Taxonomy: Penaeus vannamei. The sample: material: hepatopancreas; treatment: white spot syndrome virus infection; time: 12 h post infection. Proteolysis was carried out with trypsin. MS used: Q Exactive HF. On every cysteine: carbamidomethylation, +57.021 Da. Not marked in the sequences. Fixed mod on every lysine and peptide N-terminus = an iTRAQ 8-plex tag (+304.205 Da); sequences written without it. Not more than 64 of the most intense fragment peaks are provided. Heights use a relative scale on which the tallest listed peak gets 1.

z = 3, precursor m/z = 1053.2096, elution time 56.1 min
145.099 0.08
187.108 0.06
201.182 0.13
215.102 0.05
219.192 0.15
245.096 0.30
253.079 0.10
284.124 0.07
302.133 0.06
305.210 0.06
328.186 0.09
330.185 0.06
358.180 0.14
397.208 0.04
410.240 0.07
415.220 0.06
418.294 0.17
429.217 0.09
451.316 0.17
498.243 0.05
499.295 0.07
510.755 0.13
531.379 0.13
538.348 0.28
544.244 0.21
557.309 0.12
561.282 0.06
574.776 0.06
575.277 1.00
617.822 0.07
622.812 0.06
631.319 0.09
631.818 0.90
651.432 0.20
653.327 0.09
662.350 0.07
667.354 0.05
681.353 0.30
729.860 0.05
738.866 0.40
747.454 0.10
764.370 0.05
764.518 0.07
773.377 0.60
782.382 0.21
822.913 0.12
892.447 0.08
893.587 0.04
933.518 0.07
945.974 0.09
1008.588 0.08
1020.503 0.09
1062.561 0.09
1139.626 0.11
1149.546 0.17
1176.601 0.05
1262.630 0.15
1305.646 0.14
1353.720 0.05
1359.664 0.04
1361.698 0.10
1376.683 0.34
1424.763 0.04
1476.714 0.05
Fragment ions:
- tag ion, 305.210
- internal PM[Oxidation]I, 358.180
- b1, 418.294
- internal APM[Oxidation]I, 429.217
- y1, 451.316
- b2, 531.379
- y2, 538.348
- internal PM[Oxidation]IAD, 544.244
- y3, 651.432
- b4, 747.454
- y4, 764.518
- b6, 933.518
- y6, 1008.588
- b7, 1062.561
- y7, 1139.626
- b8, 1176.601
- b9, 1305.646
- y9, 1353.720
- b10-NH3, 1359.664
- b10, 1376.683
- y10, 1424.763
Top hit: LITDGEENEAPM[Oxidation]IADVMDEIISK
Estimated confidence: 75%
Competing matches: LITDGEENEAP[Oxidation]MIADVMDEIISK, probability 25%
Too few site-determining ions to place the modification firmly.
Species: Penaeus vannamei